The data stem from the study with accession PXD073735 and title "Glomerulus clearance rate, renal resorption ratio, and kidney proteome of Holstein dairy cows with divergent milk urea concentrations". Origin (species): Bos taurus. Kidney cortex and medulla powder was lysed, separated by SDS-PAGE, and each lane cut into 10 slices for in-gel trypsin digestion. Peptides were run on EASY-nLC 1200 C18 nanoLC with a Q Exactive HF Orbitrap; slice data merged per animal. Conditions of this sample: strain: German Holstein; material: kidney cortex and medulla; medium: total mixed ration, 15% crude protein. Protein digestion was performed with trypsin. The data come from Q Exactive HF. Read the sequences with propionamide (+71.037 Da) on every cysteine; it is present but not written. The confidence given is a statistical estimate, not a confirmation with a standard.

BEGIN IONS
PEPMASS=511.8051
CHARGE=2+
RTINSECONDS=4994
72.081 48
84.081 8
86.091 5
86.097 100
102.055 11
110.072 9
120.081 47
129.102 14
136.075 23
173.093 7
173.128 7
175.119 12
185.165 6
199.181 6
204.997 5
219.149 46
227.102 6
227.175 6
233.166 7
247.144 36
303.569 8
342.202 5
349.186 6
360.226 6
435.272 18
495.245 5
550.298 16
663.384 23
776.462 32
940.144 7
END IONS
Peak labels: 175.119 (y1+ +R) | 435.272 (y3+ +LF) | 550.298 (y4+ +D) | 663.384 (y5+ +L) | 776.462 (y6+ +I) | 247.144 (b2+ +VF) | 360.226 (b3+ +I) | 219.149 (a2+) | 199.181 (int. IL-CO) | 227.175 (int. IL) | 342.202 (int. ILD) | 72.081 (V immonium) | 86.097 (L/I immonium) | 120.081 (F immonium)
Candidate: VFILDLFR (confident, 99%)
Mods: none
Molecular formula: C51H79N11O11
Calculated mass: 1021.5961 Da
Matched intensity: 75%
Backbone bonds with an ion: 5 of 7
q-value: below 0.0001
Taxon: Bos taurus
Stretches of unproven order: V1-F2, L6-F7